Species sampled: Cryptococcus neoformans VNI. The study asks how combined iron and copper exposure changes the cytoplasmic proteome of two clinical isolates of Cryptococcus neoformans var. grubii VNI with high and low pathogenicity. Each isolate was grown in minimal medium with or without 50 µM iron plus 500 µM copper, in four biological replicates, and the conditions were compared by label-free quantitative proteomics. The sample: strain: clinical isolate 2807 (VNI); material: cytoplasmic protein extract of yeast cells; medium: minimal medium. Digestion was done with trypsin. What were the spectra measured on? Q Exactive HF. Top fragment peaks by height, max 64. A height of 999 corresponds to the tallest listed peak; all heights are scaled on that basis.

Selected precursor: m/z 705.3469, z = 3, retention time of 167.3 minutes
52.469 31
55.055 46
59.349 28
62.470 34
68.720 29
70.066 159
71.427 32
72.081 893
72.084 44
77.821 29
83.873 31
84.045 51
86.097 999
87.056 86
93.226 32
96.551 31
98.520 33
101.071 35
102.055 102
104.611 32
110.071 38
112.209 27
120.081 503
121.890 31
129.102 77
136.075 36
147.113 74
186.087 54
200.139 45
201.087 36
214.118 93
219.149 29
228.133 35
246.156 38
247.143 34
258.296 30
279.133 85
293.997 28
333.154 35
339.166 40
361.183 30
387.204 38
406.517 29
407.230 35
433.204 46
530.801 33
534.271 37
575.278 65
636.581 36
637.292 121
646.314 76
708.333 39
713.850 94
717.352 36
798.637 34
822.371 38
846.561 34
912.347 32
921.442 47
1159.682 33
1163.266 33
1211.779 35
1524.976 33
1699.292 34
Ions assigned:
147.113 y1+
433.204 y4+
637.292 y6+
708.333 y7+
822.371 y8+
921.442 y9+
129.102 y1-H2O+
339.166 b3-NH3+
101.071 a1+
186.087 NA internal
200.139 NL-CO internal
214.118 VN internal
219.149 FV-CO internal
228.133 NL internal
247.143 FV internal
333.154 NAF internal
72.081 V immonium
84.045 Q-NH3 immonium
86.097 L/I immonium
87.056 N immonium
120.081 F immonium
Matches:
1) QNLASTFVNAFVNAGFGNDK (confidence 0.90)
Modifications: none | Formula: C94H140N26O30 | Monoisotopic mass: 2113.0229 Da | Precursor error: -1.9 ppm | Bonds covered: 6 of 19 | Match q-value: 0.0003 | From protein: 26S proteasome regulatory subunit RPN1 (CNAG_07863, J9W0R4) | Residues: 395-414 | Taxon: Cryptococcus neoformans